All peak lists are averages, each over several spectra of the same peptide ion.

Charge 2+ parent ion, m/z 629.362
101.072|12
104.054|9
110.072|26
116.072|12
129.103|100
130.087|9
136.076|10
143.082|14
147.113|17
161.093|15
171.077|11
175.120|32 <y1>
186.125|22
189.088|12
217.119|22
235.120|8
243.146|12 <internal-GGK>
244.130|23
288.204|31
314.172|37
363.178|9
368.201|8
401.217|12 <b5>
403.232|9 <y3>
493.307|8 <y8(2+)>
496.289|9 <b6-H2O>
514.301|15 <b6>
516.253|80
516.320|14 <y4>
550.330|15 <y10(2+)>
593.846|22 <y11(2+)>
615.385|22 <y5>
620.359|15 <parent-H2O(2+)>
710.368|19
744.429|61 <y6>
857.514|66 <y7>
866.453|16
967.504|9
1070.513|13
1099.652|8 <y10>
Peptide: ASGGKIEVLVER - 99%
Formula: C54H96N16O18
Calculated monoisotopic mass: 1256.7089 Da
Matched intensity: 37%
Bond coverage: 9 of 11
From protein: S-adenosylmethionine:tRNA ribosyltransferase-isomerase (queA, P0A7F9)
Position in protein: 73-84
Organism: Escherichia coli

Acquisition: Taxon: Escherichia coli. The fragments were produced by HCD.